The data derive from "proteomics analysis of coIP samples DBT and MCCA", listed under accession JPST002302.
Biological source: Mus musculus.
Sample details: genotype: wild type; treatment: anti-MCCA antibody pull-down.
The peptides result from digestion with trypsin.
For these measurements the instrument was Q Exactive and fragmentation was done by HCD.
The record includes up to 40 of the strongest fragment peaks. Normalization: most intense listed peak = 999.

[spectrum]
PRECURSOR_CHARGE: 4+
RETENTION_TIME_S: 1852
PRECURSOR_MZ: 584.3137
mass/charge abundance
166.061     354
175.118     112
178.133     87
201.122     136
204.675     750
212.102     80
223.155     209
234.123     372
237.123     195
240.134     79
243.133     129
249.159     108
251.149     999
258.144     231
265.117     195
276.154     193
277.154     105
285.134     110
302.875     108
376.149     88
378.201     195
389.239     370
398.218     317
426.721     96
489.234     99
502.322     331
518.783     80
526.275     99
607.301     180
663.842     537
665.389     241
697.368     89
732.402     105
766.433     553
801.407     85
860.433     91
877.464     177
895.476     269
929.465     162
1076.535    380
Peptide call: IHFGATGK(+57.02)LASADIETYLLEK - fair
Labelled peaks:
ion	m/z
y2	276.154
y3	389.239
y4	502.322
y5	665.389
y6	766.433
y7	895.476
b2	251.149
b3	398.218
b5	526.275
b13++	663.842
y2-H2O	258.144
y7-H2O	877.464
b8-NH3++	426.721
b10-NH3++	518.783
a2	223.155
int(TY-CO)	237.123
int(IE)	243.133
int(YL-CO)	249.159
int(TY)	265.117
int(YL)	277.154
int(HF)	285.134
int(TYL)	378.201